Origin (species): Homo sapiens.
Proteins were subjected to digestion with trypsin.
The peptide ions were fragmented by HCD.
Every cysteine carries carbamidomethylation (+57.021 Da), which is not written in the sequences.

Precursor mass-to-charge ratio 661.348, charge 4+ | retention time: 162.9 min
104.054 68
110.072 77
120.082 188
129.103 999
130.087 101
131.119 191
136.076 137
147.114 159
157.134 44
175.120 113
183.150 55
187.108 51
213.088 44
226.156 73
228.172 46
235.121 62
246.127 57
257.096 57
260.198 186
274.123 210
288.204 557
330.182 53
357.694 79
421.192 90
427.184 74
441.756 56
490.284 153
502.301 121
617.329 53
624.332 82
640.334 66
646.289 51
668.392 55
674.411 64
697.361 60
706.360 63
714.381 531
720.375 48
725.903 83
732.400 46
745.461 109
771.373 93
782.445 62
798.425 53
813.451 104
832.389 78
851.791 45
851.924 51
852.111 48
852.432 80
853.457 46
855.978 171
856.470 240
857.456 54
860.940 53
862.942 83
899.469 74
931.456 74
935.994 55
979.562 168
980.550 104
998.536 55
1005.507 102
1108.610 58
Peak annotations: y2 (288.204), y6 (714.381), y4 (502.301), y1 (175.120), y7 (813.451), y6^2+ (357.694), b8 (832.389), b9 (931.456), int PDVD (427.184), imm. M (104.054), int PKVEGE (640.334), y6-NH3 (697.361), y5 (617.329), b6 (646.289), b2 (228.172)
Peptide call: VKGDMDVSVPKVEGEMKVPDVDIR (90%)
Modifications: none; Formula: C113H192N30O38S2; Calculated mass: 2641.3455 Da; Bond coverage: 10 of 23; Protein match: Neuroblast differentiation-associated protein AHNAK (AHNAK, Q09666); Position in protein: 2198-2221; Order taken from the database: V1-K2, G3-D6, V7-S8, P10-K17, V21-D22